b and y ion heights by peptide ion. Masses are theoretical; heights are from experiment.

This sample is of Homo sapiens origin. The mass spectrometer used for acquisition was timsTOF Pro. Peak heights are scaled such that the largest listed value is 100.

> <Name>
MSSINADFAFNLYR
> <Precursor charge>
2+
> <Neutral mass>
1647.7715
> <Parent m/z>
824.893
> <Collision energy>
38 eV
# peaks
338.182 (89) (y2+)
419.196 (44) (b4+)
451.266 (42) (y3+)
533.239 (60) (b5+)
565.309 (28) (y4+)
604.276 (56) (b6+)
712.378 (100) (y5+)
719.303 (46) (b7+)
783.415 (49) (y6+)
930.483 (65) (y7+)
937.408 (44) (b9+)
1045.510 (15) (y8+)
1116.547 (44) (y9+)
1230.590 (64) (y10+)
1343.674 (8) (y11+)
1430.706 (14) (y12+)

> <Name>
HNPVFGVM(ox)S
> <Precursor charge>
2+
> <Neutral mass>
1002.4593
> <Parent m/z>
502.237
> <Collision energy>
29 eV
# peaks
252.109 (76) (b2+)
253.085 (44) (y2+)
409.175 (39) (y4+)
448.230 (50) (b4+)
595.299 (34) (b5+)
652.320 (86) (b6+)
751.389 (100) (b7+)
752.365 (72) (y7+)

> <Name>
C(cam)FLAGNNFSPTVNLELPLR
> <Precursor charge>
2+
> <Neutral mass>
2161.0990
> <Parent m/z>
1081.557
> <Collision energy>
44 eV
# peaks
385.256 (68) (y3+)
421.190 (63) (b3+)
492.228 (36) (b4+)
498.340 (98) (y4+)
924.403 (100) (b8+)
953.578 (87) (y8+)
1011.435 (87) (b9+)
1151.678 (58) (y10+)
1238.710 (55) (y11+)

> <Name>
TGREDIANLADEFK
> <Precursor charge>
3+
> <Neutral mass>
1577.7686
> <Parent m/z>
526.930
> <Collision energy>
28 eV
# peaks
280.127 (67) (b5++)
294.181 (21) (y2+)
315.178 (50) (b3+)
423.224 (45) (y3+)
485.751 (22) (b9++)
510.772 (35) (y9++)
538.251 (62) (y4+)
559.247 (100) (b5+)
609.288 (36) (y5+)
632.806 (34) (y11++)
672.331 (44) (b6+)
722.372 (29) (y6+)
743.368 (37) (b7+)
836.415 (62) (y7+)
857.411 (62) (b8+)
907.452 (23) (y8+)
970.495 (29) (b9+)
1135.563 (4) (y10+)

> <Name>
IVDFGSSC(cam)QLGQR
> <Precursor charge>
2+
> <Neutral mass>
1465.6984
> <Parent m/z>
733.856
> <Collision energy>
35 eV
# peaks
213.160 (100) (b2+)
303.178 (65) (y2+)
328.187 (64) (b3+)
473.283 (70) (y4+)
475.255 (71) (b4+)
601.342 (73) (y5+)
761.372 (68) (y6+)
848.404 (70) (y7+)
935.436 (83) (y8+)
992.458 (72) (y9+)
994.430 (80) (b9+)
1139.526 (79) (y10+)
1254.553 (65) (y11+)

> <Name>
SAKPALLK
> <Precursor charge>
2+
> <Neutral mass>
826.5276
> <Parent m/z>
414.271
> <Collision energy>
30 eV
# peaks
260.197 (53) (y2+)
373.281 (48) (y3+)
384.224 (48) (b4+)
444.318 (59) (y4+)
455.261 (47) (b5+)
541.371 (100) (y5+)
568.345 (50) (b6+)
669.466 (94) (y6+)
740.503 (42) (y7+)